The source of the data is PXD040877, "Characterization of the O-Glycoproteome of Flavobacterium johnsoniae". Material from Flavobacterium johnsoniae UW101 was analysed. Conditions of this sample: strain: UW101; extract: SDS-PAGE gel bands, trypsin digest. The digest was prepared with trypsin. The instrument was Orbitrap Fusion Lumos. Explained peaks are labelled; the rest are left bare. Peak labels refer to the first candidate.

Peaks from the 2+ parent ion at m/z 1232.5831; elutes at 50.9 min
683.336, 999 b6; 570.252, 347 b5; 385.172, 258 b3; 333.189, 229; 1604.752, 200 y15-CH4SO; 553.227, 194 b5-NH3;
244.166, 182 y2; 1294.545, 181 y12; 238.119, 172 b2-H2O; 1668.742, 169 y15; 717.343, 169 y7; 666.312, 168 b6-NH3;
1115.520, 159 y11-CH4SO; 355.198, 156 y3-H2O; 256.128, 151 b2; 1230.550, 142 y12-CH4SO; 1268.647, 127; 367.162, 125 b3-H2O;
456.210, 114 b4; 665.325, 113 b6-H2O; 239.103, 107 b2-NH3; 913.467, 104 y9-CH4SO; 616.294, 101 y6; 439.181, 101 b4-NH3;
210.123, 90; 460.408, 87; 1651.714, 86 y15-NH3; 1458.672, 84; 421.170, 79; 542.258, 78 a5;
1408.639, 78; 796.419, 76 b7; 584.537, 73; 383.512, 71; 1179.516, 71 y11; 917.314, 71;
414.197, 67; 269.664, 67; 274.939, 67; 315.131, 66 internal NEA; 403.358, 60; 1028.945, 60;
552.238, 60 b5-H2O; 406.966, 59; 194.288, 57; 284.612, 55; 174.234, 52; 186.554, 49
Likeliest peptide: (+42.01)-VNEANLIFNIDSDLM(+15.99)TGADEPK [likely, 65%]; or anything else [long shot, 35%]